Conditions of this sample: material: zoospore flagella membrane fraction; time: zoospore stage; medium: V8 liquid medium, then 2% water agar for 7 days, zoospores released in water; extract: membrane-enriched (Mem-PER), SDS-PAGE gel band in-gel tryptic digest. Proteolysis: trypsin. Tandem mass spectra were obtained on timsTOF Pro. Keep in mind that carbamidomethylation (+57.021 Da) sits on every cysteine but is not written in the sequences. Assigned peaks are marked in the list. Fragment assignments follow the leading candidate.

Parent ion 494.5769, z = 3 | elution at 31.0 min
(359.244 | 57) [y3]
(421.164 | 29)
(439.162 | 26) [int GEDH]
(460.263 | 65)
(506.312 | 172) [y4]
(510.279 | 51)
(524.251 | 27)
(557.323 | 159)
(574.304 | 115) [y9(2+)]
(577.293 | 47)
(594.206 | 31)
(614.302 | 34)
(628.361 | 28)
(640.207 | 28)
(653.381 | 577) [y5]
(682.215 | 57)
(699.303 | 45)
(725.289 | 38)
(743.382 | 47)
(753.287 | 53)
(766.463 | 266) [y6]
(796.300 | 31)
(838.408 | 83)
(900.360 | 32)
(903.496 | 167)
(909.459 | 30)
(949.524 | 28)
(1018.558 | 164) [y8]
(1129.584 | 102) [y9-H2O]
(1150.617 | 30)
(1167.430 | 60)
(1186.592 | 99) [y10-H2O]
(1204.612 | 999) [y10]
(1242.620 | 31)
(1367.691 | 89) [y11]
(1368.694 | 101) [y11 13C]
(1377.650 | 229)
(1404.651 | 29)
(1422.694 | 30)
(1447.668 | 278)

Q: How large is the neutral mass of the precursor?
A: (m/z − 1.00728) × 3 = 1480.709 Da.

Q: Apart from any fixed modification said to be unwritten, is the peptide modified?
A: No modifications to list.

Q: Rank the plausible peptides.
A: NYGEDHLFFALR
Match confidence: 99%

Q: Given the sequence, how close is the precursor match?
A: The calculated m/z is 494.5772, so the error is -0.7 ppm.